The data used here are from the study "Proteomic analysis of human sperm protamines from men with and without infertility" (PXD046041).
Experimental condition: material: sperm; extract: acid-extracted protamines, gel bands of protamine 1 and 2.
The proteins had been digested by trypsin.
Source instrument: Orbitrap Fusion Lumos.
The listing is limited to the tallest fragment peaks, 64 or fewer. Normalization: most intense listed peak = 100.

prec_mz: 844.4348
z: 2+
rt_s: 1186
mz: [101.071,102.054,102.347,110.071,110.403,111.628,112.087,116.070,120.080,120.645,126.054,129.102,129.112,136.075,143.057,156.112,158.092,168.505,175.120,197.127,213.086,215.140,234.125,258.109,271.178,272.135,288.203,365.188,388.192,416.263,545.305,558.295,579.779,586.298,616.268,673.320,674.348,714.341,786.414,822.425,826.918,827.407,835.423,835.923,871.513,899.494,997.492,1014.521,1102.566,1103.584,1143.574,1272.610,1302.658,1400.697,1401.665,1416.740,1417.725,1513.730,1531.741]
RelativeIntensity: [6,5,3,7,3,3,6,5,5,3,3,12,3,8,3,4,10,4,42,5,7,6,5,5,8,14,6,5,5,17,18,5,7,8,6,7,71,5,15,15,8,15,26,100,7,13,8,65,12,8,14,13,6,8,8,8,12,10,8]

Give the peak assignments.
y1 = 175.120, y2 = 288.203, y3 = 416.263, y4 = 545.305, y5 = 674.348, y9 = 1102.566, y12 = 1416.740, y13 = 1531.741, b2 = 272.135, b5 = 586.298, b6 = 673.320, b7 = 786.414, b8 = 899.494, b9 = 1014.521, b10 = 1143.574, b11 = 1272.610, b13 = 1513.730, y1-NH3 = 158.092, y2-NH3 = 271.178, b9-NH3 = 997.492, a1 = 129.112, precursor-H2O²⁺ = 835.423, precursor-NH3²⁺ = 835.923, internal EQ = 258.109, Q immonium = 101.071, E immonium = 102.054, R-NH3 immonium = 112.087

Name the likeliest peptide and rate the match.
* RDNTVSIIDEEQLR [99%]

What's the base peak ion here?
The identity of the m/z 835.923 peak is precursor-NH3²⁺: the whole peptide after loss of ammonia.

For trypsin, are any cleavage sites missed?
1 in total, after R1.